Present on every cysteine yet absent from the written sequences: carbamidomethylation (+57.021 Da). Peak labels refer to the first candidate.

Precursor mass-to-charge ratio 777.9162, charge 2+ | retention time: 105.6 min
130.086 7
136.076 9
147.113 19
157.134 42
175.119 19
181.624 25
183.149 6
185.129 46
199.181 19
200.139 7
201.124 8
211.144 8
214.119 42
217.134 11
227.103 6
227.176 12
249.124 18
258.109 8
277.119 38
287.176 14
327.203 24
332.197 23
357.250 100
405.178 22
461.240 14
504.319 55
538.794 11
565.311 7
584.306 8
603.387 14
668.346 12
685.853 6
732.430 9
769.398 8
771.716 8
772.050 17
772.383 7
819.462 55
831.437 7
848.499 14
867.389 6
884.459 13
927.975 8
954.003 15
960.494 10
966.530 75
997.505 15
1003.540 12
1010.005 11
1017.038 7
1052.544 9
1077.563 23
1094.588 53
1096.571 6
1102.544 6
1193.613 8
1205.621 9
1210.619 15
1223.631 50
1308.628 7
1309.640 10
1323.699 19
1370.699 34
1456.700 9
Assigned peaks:
130.086  y1-NH3+
147.113  y1+
157.134  a2+
183.149  int(PL-CO)
185.129  b2+
211.144  int(PL)
249.124  int(FE-CO)
258.109  int(EQ)
277.119  int(FE)
332.197  b3+
357.250  y3+
405.178  int(FEQ)
461.240  b4+
504.319  y4+
538.794  y9-H2O++
603.387  y5+
685.853  y11++
732.430  y6+
769.398  parent-NH3++
819.462  y7+
966.530  y8+
1077.563  y9-NH3+
1094.588  y9+
1205.621  y10-H2O+
1223.631  y10+
1370.699  y11+
Putative peptide: ALFEQFSEVFPLK, probability 99%
Modifications: none; Precursor mass error: +3.1 ppm; Bond coverage: 10 of 12; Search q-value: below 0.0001; Source protein: Transmembrane protein 35B (Tmem35b, A0A8C2L842); Location: 37-49; Species: Cricetulus griseus; Neutral mass: 1553.818 Da
Likely co-fragmented peptide: VNIVDLQQVINVDLTHIENR [z=3] - y1+ 175.119, b2+ 214.119, b3+ 327.203, y5+ 668.346, y8+ 997.505, y9+ 1096.571, y10+ 1210.619, y11+ 1323.699

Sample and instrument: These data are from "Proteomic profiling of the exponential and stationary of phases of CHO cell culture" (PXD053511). This one is from Cricetulus griseus. Conditions of this sample: strain: CHO-K1GS (non-antibody producing); material: cell pellet; medium: CD FortiCHO with 4 mM L-glutamine; treatment: cycloheximide before harvest; dose: 100 µg/ml for 5 min; time: 96 h (exponential phase). Peptides were generated by digestion with trypsin. These are HCD spectra acquired on Orbitrap Eclipse.